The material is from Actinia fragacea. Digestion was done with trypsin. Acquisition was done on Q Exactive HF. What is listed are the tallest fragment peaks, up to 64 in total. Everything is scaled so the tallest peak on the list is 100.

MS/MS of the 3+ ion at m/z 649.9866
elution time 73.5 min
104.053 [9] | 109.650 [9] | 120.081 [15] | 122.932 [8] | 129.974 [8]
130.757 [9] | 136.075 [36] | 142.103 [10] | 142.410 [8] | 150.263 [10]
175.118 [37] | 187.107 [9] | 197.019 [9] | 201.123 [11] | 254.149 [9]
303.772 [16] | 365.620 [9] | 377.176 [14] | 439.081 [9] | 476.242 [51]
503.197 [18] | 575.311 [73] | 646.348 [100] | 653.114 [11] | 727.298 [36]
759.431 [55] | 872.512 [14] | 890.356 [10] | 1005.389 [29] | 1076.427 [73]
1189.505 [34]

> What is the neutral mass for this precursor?
First m/z − 1.00728, then × 3: 1946.938 Da.

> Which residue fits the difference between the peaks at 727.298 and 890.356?
The match is tyrosine (Y): gap 163.058, residue mass 163.063.

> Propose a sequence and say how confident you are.
HPYEEAYDALLAVVSDR
Confidence: very high
Could also be: none close

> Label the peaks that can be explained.
646.348 [y6], 575.311 [y5], 1076.427 [b9], 759.431 [y7], 476.242 [y4], 175.118 [y1], 136.075 [Y immonium], 727.298 [b6], 1189.505 [b10], 1005.389 [b8], 503.197 [b8^2+], 872.512 [y8], 377.176 [y3], 890.356 [b7], 187.107 [internal VS]

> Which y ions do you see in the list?
y1, y3, y4, y5, y6, y7 and y8.

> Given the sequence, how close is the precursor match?
The m/z should be 649.9864 in theory, so the error is +0.3 ppm.

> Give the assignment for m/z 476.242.
Peak at m/z 476.242, assigned y4: the last 4 residues (VSDR), charge 1+.